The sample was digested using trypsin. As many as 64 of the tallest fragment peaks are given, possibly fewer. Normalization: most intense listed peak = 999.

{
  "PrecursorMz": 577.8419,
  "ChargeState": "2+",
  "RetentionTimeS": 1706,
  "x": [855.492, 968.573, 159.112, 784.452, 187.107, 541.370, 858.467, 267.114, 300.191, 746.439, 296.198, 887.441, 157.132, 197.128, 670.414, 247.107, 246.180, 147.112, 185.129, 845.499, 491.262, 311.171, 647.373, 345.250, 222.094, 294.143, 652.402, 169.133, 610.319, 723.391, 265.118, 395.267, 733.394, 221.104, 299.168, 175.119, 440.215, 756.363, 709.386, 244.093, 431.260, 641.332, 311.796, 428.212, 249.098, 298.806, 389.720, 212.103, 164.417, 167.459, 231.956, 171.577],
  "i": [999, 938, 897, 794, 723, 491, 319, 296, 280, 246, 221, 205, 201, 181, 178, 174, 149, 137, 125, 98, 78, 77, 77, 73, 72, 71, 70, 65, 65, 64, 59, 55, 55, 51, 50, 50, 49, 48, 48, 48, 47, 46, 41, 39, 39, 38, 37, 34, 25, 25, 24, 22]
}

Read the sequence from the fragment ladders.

The precursor sits at m/z 577.8419 with charge 2+, so the neutral mass is 1153.669 Da.

We read the y series from the C-terminus, starting from water plus a proton (19.018):
y1 147.112: +128.094 = K
y2 246.180: +99.068 = V
y3 345.250: +99.070 = V
y5 541.370: +196.120 = a gap (could be P + V, in either order)
y6 670.414: +129.044 = E
y7 784.452: +114.038 = N
y8 855.492: +71.040 = A
y9 968.573: +113.081 = L/I
From the final y ion to the whole peptide (MH+): 186.10 = a gap (could be S + V, in either order)

b-ion series, N-terminus onward, starting at 1.007 (a proton):
b2 187.107: +186.100 = a gap (could be S + V, in either order)
b3 300.191: +113.084 = L/I

These singly charged ions give only part of the sequence: [186.100 Da]LANE[196.120 Da]VVK. I and L are not distinguished.

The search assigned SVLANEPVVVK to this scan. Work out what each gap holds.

Gap 186.100 -> SV (186.100)
Gap 196.120 -> PV (196.121)
The peptide's calculated mass is 1153.671 Da.

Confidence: confident, 99%
Assignments: y1+ at 147.11, int LA-CO at 157.13, a2+ at 159.11, int PV-CO at 169.13, int LA at 185.13, b2+ at 187.11, int PV at 197.13, int NE at 244.09, y2+ at 246.18, int PVV at 296.20, int LAN at 299.17, b3+ at 300.19, y3+ at 345.25, int PVVV at 395.27, int LANE at 428.21, int NEPV at 440.22, y5+ at 541.37, y6-H2O+ at 652.40, y6+ at 670.41, y7+ at 784.45, y8+ at 855.49, y9+ at 968.57